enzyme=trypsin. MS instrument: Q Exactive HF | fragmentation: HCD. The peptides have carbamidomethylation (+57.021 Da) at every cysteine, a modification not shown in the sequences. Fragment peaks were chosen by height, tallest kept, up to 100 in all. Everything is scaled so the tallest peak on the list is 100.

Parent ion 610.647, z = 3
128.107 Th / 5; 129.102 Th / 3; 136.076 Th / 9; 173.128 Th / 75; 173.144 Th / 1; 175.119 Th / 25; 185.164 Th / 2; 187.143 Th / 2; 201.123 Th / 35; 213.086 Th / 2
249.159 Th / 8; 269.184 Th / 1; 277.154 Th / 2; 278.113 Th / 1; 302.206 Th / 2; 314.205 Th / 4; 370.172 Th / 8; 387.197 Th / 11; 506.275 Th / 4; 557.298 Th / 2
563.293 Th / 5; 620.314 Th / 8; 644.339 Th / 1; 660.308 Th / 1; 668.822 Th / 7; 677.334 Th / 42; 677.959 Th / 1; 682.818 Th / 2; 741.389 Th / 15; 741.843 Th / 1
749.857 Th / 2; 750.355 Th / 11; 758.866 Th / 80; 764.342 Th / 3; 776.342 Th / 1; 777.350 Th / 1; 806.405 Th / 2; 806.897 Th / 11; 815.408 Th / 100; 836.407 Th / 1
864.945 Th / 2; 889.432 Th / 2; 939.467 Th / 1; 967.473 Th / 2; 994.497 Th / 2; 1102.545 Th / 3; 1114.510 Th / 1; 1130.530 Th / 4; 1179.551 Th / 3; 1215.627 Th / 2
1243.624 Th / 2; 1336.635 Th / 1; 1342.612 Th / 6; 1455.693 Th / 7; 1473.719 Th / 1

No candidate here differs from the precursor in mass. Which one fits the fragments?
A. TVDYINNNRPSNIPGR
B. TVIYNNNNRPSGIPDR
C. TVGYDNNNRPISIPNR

Candidate B: TVIYNNNNRPSGIPDR.

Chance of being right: 99%
Labelled peaks: y14 2+ 815.408 | y13 2+ 758.866 | a2 173.128 | y12 2+ 677.334 | b2 201.123 | y1 175.119 | y7 741.389 | y14-NH3 2+ 806.897 | y13-NH3 2+ 750.355 | y3 387.197 | imm. Y 136.076 | y3-NH3 370.172 | y11 2+ 620.314 | int IY-CO 249.159 | y12-NH3 2+ 668.822 | y10 2+ 563.293 | b3 314.205 | y9 2+ 506.275 | y15 2+ 864.945 | y13-H2O 2+ 749.857 | y14-H2O 2+ 806.405 | y5 557.298 | y9-NH3 994.497 | int PD 213.086 | int IY 277.154 | int YN 278.113 | y12-NH3 1336.635 | y6 644.339